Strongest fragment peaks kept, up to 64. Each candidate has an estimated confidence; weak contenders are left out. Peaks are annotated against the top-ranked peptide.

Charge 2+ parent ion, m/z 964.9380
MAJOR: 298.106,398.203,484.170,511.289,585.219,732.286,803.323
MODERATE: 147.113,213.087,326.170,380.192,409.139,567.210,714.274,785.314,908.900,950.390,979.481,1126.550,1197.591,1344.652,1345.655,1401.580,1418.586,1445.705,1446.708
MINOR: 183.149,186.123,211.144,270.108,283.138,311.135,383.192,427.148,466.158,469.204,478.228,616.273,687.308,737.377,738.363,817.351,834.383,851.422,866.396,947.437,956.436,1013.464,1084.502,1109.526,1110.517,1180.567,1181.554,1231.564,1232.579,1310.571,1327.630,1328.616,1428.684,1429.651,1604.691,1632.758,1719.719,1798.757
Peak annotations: y1 147.113; y2 298.106; y3 427.148; y4 484.170; y5 585.219; y6 732.286; y7 803.323; y8 950.390; y12 1418.586; b2 211.144; b3 326.170; b4 383.192; b5 511.289; b7 737.377; b8 851.422; b9 979.481; b10 1126.550; b11 1197.591; b12 1344.652; b13 1445.705; y3-H2O 409.139; y4-H2O 466.158; y5-H2O 567.210; y6-H2O 714.274; y7-H2O 785.314; y16-NH3 1798.757; b10-NH3 1109.526; b11-NH3 1180.567; b12-NH3 1327.630; b13-NH3 1428.684; a2 183.149; internal-GK 186.123; internal-PD 213.087; internal-PDG 270.108; internal-PDGK 398.203; internal-PENQ 469.204; internal-PENQF 616.273; internal-PENQFA 687.308; b12+i 1345.655; b13+i 1446.708
Possible sequences:
1. IPDGKPENQFAFTGEC(triox)K	probable, 90%
Formula: C83H125N21O30S; Theoretical neutral mass: 1927.8622 Da; Precursor error: -0.4 ppm; Matched intensity: 83%; Backbone bonds with an ion: 14 of 16; Source protein: Inorganic pyrophosphatase (SMACR_00229, A0A8S9A903); Protein positions: 286-302; Taxon: Sordaria macrospora; Precursor neutral mass: 1927.861 Da; Residues whose order the peaks leave open: I1-P2, P6-E7

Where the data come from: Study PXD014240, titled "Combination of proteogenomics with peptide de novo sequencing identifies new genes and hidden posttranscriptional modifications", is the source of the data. The sample analysed here came from Sordaria macrospora. The sample: strain: R19027 (wild type); genotype: wild type; genome: PRJNA391581; material: mycelium; time: 7 days; medium: BMM liquid medium; method: trypsin digestion, pH 8. Digest: trypsin.